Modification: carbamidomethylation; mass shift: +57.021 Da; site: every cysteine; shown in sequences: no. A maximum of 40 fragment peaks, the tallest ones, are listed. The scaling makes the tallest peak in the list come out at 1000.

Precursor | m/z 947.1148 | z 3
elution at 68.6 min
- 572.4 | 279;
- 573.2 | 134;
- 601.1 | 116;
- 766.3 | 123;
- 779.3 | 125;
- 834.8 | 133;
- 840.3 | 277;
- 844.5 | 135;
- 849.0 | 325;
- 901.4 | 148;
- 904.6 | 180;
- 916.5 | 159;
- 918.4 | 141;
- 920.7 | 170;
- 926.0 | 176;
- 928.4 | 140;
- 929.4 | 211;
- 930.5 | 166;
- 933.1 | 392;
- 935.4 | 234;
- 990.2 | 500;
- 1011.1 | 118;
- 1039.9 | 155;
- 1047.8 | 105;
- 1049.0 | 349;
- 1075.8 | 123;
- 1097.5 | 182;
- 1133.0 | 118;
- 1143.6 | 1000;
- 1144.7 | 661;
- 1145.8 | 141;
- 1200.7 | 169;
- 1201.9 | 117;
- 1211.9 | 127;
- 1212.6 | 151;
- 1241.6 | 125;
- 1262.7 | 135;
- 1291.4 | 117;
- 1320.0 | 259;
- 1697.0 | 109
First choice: not identified

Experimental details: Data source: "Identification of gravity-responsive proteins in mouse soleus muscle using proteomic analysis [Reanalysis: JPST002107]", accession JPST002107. Sample organism: Mus musculus. Enzymatic digestion was performed using trypsin. MS2 spectra: CID, acquired on LTQ Orbitrap Elite. MS2 resolution: low (0.5 m/z tolerance).